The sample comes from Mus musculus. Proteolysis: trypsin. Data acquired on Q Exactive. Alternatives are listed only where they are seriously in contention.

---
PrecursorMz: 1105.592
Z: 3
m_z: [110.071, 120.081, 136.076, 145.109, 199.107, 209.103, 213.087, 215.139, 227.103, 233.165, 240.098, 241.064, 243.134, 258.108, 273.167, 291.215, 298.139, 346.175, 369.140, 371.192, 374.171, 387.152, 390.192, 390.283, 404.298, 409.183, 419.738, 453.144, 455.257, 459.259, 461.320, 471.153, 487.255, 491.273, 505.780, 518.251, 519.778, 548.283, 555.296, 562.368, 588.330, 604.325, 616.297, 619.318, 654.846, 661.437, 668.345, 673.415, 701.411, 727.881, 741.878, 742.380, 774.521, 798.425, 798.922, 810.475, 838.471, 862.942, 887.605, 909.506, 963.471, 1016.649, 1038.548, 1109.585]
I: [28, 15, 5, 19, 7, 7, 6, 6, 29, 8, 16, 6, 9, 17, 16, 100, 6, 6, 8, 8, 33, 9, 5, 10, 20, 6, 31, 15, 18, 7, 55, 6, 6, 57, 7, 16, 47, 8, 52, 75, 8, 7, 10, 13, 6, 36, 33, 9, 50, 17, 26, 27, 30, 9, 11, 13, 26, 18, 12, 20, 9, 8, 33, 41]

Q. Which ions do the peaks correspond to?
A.
ion	m/z
y(1)	291.215
y(4)	562.368
b(3)	491.273
y(3)	461.320
b(9)++	555.296
b(5)	701.411
b(8)++	519.778
b(9)	1109.585
y(5)	661.437
b(8)	1038.548
internal PEF	374.171
b(11)++	668.345
b(6)++	419.738
y(6)	774.521
internal PE	227.103
Imm-H	110.071
b(12)++ iso1	742.380
b(6)	838.471
b(12)++	741.878
y(2)	404.298
b(7)	909.506
intact tag	145.109
b(7)++	455.257
b(14)++	862.942
internal EQ	258.108
b(1)	273.167
internal EQ-H2O	240.098
Imm-F	120.081
a(6)	810.475
internal PIHAEA	619.318
y(7)	887.605
b(13)++ iso1	798.922
internal PEFIE	616.297
b(16)-NH3++	963.471
internal IE	243.134
internal EQE	387.152
a(5)	673.415
b(13)++	798.425
internal EQE-H2O	369.140
b(4)	588.330
internal QEI	371.192
internal PIHAE	548.283
y(8)	1016.649
internal PE-CO	199.107
internal HA	209.103
internal PEFI	487.255
internal HAEA	409.183
internal EAP	298.139
internal IE-CO	215.139

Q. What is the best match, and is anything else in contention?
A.
  (itraq4)-QFAPIHAEAPEFIEMSVEQEILVTGIK(itraq4) [99%]

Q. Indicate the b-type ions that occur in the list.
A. b1, b3, b4, b5, b6, b7, b8, b9, b11, b12, b13 and b14.

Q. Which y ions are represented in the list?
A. y1, y2, y3, y4, y5, y6, y7 and y8.

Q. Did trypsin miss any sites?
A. None were missed.